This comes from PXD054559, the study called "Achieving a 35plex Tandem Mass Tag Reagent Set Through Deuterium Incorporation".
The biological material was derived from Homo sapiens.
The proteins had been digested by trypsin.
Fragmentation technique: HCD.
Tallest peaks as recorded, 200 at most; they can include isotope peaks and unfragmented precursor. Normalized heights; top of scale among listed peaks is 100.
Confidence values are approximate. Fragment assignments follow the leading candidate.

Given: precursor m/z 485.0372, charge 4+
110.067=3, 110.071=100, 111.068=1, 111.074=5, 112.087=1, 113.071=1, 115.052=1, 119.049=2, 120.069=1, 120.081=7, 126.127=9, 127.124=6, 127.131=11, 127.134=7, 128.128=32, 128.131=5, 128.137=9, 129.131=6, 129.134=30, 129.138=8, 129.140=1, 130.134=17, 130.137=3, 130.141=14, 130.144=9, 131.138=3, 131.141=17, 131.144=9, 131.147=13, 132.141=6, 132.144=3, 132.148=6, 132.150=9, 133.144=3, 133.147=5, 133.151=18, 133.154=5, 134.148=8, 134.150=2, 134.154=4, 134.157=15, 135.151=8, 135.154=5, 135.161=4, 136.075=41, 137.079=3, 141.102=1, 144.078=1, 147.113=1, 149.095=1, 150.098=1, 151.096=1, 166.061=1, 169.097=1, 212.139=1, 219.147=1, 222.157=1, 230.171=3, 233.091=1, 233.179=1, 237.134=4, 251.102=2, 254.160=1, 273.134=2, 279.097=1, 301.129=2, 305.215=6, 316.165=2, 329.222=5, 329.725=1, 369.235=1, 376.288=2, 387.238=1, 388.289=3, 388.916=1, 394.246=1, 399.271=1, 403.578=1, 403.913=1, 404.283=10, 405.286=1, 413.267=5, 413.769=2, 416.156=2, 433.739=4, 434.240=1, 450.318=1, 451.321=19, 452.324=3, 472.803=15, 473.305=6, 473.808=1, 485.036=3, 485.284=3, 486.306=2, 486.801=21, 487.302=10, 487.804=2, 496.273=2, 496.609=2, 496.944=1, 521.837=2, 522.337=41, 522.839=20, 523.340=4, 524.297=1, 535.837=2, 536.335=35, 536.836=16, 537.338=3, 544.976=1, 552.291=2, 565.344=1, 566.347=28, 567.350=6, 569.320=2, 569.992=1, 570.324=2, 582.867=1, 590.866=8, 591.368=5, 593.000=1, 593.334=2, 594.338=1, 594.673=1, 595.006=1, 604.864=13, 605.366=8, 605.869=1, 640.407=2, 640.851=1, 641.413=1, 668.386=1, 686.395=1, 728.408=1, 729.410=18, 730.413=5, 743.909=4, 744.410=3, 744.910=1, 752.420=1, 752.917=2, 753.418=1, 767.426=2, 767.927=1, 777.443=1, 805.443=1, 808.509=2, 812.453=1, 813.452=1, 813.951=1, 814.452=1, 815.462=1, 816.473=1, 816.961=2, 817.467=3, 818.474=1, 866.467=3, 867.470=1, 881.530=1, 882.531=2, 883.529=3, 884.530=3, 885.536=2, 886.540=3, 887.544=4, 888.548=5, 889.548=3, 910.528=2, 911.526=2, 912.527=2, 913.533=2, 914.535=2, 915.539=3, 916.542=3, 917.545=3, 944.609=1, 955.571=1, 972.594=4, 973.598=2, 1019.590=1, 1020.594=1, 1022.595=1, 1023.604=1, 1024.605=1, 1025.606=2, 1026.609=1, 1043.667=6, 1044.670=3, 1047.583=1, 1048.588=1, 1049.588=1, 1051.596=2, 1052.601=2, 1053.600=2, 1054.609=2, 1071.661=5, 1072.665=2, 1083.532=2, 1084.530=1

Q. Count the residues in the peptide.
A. A total of 11 residues.

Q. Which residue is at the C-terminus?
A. Lysine, i.e. K.

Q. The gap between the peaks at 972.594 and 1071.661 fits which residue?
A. The difference is 99.067, which corresponds to valine (V), residue mass 99.068.

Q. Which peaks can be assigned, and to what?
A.
451.321	y1
566.347	y2
729.410	y3
866.467	y4
433.739	y4++
640.851	y8++
767.426	y10++
404.283	b1
329.222	b3++
413.267	b5++
972.594	b6
486.801	b6++
1071.661	b7
536.335	b7++
604.864	b8++
403.578	b8+++
686.395	b9++
743.909	b10++
496.273	b10+++
640.407	b3-NH3
369.235	b4-NH3++
955.571	b6-NH3
376.288	a1
1043.667	a7
485.036	p++++
141.102	internal PA-CO
169.097	internal PA
237.134	internal VH
251.102	internal YD-CO
254.160	internal PR
273.134	internal HY-CO
279.097	internal YD
301.129	internal HY
316.165	internal PAF
416.156	internal HYD
552.291	internal PAFVH
569.320	internal PRPAF
668.386	internal PRPAFV
110.071	imm. H
112.087	imm. R-NH3
120.081	imm. F
136.075	imm. Y
305.215	whole tag
126.127	tag reporter
127.124	tag reporter
127.131	tag reporter
127.134	tag reporter
128.128	tag reporter
128.131	tag reporter
128.137	tag reporter
129.131	tag reporter
129.134	tag reporter
129.138	tag reporter
129.140	tag reporter
130.134	tag reporter
130.137	tag reporter
130.141	tag reporter
130.144	tag reporter
131.138	tag reporter
131.141	tag reporter
131.144	tag reporter
131.147	tag reporter
132.141	tag reporter
132.144	tag reporter
132.148	tag reporter
132.150	tag reporter
133.144	tag reporter
133.147	tag reporter
133.151	tag reporter
133.154	tag reporter
134.148	tag reporter
134.150	tag reporter
134.154	tag reporter
134.157	tag reporter
135.151	tag reporter
135.154	tag reporter
135.161	tag reporter
111.074	imm. H 13C
137.079	imm. Y 13C
329.725	b3++ 13C
403.913	b8+++ 13C
405.286	b1 13C
413.769	b5++ 13C
434.240	y4++ 13C
452.324	y1 13C
485.284	p++++ 13C
487.302	b6++ 13C
487.804	b6++ 13C2
496.609	b10+++ 13C
496.944	b10+++ 13C2
536.836	b7++ 13C
537.338	b7++ 13C2
567.350	y2 13C
605.366	b8++ 13C
605.869	b8++ 13C2
641.413	b3-NH3 13C
730.413	y3 13C
744.410	b10++ 13C
744.910	b10++ 13C2
767.927	y10++ 13C
867.470	y4 13C
973.598	b6 13C
1044.670	a7 13C
1072.665	b7 13C

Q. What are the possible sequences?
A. {"(tmtpro)-VPRPAFVHYDK(tmtpro)": "almost certain, 99%"}

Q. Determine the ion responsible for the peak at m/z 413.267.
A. m/z 413.267 is b5++: the first 5 residues (VPRPA), charge 2+.

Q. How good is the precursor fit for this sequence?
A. Computed m/z 485.0368, giving +0.9 ppm error.

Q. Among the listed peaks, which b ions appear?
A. b1, b3, b5, b6, b7, b8, b9 and b10.

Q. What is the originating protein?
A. Proline-, glutamic acid- and leucine-rich protein 1 (PELP1, Q8IZL8), residues 760 to 770.